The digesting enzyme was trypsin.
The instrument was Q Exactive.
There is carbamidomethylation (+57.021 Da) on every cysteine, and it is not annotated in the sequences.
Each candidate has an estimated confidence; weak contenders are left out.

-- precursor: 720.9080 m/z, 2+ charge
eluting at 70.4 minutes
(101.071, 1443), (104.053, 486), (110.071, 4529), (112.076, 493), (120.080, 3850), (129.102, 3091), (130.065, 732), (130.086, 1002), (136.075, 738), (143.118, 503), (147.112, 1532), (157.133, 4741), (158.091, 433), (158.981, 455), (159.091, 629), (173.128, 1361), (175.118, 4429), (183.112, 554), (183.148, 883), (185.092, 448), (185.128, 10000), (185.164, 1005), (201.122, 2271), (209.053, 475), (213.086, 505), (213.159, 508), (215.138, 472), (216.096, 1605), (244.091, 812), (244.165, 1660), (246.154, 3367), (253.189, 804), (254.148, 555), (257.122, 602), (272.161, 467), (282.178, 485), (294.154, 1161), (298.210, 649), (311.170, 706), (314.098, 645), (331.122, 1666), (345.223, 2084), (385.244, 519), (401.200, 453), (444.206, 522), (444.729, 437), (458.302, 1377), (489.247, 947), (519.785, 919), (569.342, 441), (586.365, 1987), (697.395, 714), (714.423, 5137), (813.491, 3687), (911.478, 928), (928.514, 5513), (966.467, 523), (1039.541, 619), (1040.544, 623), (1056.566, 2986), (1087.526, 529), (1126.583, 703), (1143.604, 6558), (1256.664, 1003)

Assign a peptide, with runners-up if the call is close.
1) LALSQDVQQLVAR (0.99)

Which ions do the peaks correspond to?
  185.128 b2
  1143.604 y10
  928.514 y8
  714.423 y6
  157.133 a2
  175.118 y1
  813.491 y7
  246.154 y2
  1056.566 y9
  201.122 internal LS
  345.223 y3
  586.365 y5
  331.122 internal SQD
  216.096 internal SQ
  101.071 imm(Q)
  458.302 y4
  173.128 internal LS-28
  185.164 internal LV-28
  519.785 y9-18(2+)
  244.091 internal QD
  697.395 y6-17
  1126.583 y10-17
  298.210 b3
  1040.544 y9-17+i
  1039.541 y9-17
  257.122 internal QQ
  254.148 internal ALS-18
  183.112 internal LS-18
  444.206 internal LSQD
  385.244 b4
  213.159 internal LV
  272.161 internal ALS
  569.342 y5-17
  158.091 y1-17

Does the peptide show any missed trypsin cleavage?
There are none.

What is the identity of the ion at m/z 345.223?
m/z 345.223: y3, the last 3 residues (VAR), charge 1+.

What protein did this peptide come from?
Alpha-1,4-glucan:maltose-1-phosphate maltosyltransferase (glgE, A0A0K2GI06), residues 161 to 173.